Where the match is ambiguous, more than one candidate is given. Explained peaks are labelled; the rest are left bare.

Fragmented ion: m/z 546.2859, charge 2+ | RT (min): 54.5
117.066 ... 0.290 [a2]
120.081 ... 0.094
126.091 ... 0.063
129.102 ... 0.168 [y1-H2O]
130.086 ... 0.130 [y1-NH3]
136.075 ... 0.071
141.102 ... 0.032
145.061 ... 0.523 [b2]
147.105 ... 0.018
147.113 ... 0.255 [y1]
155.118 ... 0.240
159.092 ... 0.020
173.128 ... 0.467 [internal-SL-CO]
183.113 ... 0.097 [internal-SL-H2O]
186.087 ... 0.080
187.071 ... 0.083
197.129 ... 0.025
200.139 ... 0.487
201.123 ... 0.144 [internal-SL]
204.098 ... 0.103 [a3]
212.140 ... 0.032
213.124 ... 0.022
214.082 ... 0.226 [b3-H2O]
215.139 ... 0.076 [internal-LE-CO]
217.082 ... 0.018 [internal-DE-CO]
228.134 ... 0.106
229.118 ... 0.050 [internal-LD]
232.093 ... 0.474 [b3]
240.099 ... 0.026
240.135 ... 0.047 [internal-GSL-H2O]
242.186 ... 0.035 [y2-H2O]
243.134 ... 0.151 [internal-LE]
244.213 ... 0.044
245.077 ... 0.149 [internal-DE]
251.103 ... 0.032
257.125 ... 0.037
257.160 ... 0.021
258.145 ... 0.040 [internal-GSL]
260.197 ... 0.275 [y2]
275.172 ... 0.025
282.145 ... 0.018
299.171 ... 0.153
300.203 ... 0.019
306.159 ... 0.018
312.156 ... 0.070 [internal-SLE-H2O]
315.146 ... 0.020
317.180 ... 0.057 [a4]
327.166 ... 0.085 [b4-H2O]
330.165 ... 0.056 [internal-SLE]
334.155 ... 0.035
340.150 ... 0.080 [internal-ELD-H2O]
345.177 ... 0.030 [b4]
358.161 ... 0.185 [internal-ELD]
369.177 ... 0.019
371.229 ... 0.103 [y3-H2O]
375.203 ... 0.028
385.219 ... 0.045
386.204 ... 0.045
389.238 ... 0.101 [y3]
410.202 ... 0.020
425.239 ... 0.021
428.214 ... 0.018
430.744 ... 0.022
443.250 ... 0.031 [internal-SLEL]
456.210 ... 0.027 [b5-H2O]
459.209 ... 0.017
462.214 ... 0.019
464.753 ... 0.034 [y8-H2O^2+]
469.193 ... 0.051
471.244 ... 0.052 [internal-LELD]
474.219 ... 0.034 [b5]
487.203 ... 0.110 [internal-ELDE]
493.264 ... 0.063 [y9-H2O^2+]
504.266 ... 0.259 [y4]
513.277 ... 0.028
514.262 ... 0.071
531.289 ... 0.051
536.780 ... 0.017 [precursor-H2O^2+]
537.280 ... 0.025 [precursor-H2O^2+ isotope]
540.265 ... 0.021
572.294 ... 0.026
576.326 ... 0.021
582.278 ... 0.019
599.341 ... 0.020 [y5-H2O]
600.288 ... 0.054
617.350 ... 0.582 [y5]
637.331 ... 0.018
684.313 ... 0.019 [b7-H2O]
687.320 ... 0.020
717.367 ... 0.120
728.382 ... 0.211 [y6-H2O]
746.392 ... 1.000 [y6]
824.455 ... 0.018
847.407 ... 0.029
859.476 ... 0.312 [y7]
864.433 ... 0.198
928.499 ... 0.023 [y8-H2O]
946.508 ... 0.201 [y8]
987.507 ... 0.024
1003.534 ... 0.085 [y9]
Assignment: SGSLELDELK via the M+1 peak, probable
PTMs: none
Chemical formula: C46H79N11O19
Calculated monoisotopic mass: 1089.5554 Da
Backbone bonds with an ion: 9 of 9
Apparently also in the isolation window: NIFWQQQK, 2+, precursor 546.29. Ions: 228.134: b2, 275.172: y2, 375.203: b3, 531.289: y4, 717.367: y5, 864.433: y6

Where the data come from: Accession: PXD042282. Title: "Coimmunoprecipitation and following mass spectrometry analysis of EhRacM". In terms of species, the sample is from Entamoeba histolytica HM-1:IMSS. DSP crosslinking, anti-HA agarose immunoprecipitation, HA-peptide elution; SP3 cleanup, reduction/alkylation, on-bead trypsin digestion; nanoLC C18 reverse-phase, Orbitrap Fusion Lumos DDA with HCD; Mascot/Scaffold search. Sample details: strain: HM-1:IMSS; material: trophozoites; genotype: empty vector (pEhEx-HA mock); treatment: DSP crosslinking; medium: BIS medium; extract: anti-HA co-immunoprecipitation eluate. Protease: trypsin. What were the spectra measured on? Orbitrap Fusion Lumos.